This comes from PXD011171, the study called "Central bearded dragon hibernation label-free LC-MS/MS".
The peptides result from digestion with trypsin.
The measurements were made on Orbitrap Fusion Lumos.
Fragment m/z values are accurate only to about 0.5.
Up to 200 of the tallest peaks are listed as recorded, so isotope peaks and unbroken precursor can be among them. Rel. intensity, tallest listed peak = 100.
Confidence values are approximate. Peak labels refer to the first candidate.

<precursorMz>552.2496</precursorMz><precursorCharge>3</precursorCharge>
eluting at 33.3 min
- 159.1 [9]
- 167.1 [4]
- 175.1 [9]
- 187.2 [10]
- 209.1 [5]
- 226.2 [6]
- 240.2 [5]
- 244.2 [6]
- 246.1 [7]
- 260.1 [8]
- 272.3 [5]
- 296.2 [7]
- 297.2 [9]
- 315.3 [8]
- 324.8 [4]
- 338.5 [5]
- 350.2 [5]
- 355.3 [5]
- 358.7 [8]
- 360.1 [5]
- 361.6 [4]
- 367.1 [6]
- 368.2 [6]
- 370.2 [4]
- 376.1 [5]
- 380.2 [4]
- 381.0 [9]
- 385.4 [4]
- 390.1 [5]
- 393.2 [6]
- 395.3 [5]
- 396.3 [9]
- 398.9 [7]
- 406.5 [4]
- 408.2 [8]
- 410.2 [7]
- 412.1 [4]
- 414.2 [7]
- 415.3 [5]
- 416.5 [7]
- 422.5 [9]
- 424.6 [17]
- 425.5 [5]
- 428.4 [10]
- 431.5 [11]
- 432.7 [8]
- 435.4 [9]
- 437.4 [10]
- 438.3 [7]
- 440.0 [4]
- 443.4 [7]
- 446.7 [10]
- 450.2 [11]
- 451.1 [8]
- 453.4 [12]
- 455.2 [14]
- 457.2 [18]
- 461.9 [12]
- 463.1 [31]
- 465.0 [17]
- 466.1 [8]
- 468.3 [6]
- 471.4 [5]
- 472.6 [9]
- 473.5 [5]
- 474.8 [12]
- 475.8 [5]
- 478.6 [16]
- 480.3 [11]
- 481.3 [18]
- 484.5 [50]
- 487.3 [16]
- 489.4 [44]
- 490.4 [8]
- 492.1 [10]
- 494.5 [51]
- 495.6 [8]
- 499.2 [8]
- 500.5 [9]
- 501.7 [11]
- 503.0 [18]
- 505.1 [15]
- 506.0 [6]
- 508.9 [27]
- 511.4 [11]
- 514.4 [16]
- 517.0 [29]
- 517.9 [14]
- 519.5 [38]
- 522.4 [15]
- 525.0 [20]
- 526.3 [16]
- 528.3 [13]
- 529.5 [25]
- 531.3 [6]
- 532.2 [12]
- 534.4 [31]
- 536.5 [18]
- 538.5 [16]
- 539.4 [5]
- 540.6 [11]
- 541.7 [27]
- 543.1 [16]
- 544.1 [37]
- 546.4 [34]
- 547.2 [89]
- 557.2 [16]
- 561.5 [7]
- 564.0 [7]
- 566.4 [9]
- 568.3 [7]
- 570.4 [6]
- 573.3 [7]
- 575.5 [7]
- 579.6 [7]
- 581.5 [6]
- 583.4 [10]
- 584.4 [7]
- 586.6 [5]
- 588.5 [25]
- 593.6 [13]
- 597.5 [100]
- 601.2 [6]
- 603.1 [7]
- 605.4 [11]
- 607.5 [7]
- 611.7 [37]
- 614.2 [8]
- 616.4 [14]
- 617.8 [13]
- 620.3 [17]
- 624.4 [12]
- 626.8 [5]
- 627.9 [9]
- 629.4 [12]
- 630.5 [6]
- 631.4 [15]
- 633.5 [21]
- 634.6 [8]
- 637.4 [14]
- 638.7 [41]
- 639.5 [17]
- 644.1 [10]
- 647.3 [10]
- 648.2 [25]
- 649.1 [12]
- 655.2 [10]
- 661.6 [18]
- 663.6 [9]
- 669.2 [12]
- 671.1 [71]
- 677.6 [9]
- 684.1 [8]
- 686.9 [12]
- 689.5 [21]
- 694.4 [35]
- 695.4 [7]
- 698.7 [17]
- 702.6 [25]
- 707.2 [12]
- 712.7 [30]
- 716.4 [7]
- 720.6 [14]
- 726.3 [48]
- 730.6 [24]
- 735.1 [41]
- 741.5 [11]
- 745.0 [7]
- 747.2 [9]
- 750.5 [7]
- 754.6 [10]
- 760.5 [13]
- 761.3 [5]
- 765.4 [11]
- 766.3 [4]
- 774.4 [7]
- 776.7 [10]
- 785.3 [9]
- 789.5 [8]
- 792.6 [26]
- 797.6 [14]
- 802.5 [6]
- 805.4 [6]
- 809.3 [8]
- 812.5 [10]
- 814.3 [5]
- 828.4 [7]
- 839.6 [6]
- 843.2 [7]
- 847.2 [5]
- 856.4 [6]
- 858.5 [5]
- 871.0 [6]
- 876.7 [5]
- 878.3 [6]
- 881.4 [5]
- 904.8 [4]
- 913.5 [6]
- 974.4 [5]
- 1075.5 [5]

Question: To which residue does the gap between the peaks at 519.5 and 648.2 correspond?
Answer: Gap 128.7: glutamate (E), residue mass 129.0.

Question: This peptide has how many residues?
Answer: 14 residues in total.

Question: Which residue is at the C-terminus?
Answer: R (arginine).

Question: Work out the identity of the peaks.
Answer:
mz,ion
175.1,y1 +R
519.5,y4 +STR
648.2,y5 +E
489.4,y8 2+ +ESL
547.2,y9 2+ +D
597.5,y10 2+ +T
671.1,y11 2+ +M[Oxidation]
735.1,y12 2+ +Q
792.6,y13 2+ +D
187.2,b2 +AD
546.4,precursor-H2O 3+
649.1,y5 13C

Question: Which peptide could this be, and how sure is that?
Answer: ADQM[Oxidation]TDESLESTRR 99%

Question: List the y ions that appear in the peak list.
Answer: y1, y4, y5, y8, y9, y10, y11, y12 and y13.